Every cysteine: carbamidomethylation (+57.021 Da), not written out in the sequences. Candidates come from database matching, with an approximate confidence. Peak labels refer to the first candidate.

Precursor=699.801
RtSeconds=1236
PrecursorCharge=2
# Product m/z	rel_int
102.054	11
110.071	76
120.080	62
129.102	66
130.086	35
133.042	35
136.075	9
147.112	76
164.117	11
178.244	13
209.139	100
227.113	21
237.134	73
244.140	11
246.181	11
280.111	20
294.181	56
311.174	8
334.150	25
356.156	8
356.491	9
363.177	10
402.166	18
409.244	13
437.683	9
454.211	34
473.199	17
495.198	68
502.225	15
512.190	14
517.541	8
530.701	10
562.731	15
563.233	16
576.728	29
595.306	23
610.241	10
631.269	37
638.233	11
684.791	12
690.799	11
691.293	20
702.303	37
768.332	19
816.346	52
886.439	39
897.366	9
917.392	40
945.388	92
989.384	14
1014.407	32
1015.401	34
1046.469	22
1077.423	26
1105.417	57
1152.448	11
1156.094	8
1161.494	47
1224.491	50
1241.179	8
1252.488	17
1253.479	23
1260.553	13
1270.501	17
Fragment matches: 147.112 is y1, 294.181 is y2, 454.211 is y3, 768.332 is y6, 244.140 is b2, 502.225 is b4, 631.269 is b5, 702.303 is b6, 816.346 is b7, 945.388 is b8, 473.199 is b8(2+), 1105.417 is b9, 1252.488 is b10, 129.102 is y1-H2O, 130.086 is y1-NH3, 227.113 is b2-NH3, 356.156 is b3-NH3, 917.392 is a8, 1077.423 is a9, 1224.491 is a10, 690.799 is precursor-H2O(2+), 691.293 is precursor-NH3(2+), 102.054 is immonium E, 120.080 is immonium F, 133.042 is immonium C(cam)
Putative IDs:
  SREEEANECFK (99%)
Elemental formula: C56H87N17O23S; Calculated monoisotopic mass: 1397.5881 Da; Bond coverage: 8 of 10; Stretches of unproven order: S1-R2

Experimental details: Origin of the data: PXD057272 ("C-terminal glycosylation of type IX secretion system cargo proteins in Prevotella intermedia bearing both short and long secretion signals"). organism=Prevotella intermedia ATCC 25611 = DSM 20706. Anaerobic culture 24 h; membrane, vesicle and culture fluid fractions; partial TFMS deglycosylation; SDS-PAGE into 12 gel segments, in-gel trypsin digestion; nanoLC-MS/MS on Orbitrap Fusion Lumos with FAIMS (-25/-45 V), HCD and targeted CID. Conditions of this sample: strain: ATCC 25611; medium: brain-heart infusion and tryptic soy broth with hemin, vitamin K and cysteine; time: 24 h growth. The digestion used trypsin. These spectra were measured on Orbitrap Fusion Lumos.